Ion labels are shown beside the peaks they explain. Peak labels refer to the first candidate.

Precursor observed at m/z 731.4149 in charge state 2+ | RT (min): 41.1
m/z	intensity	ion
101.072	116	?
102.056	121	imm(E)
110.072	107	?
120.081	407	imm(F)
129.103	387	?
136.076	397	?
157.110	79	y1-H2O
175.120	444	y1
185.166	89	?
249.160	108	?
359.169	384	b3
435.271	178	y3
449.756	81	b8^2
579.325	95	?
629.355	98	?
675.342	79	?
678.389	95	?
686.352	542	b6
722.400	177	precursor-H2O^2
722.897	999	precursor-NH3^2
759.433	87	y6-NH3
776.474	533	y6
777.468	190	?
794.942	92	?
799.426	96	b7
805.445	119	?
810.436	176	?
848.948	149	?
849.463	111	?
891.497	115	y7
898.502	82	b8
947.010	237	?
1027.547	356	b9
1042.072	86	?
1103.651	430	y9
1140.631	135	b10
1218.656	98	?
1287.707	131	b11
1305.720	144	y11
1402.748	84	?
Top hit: RSDIVDIVEIFR
Match probability: 0.90
Mods: none; Theoretical neutral mass: 1460.7987 Da; Mass error: +11.3 ppm; Matched intensity: 65%; Bond coverage: 9 of 11; Observed mass: 1460.815 Da

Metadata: The analysed material came from Desulfofundulus sp. TPOSR. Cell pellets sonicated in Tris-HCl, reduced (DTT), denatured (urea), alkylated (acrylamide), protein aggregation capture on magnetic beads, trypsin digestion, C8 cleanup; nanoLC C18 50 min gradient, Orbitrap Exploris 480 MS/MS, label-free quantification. Recorded for this sample: strain: TPOSR (DSM 110707); genome: GCF_011393055.1; material: cells; treatment: lactate (20 mM) as electron donor; time: mid-exponential phase. Protein digestion was performed with trypsin. Recorded with HCD fragmentation (instrument: Orbitrap Exploris 480).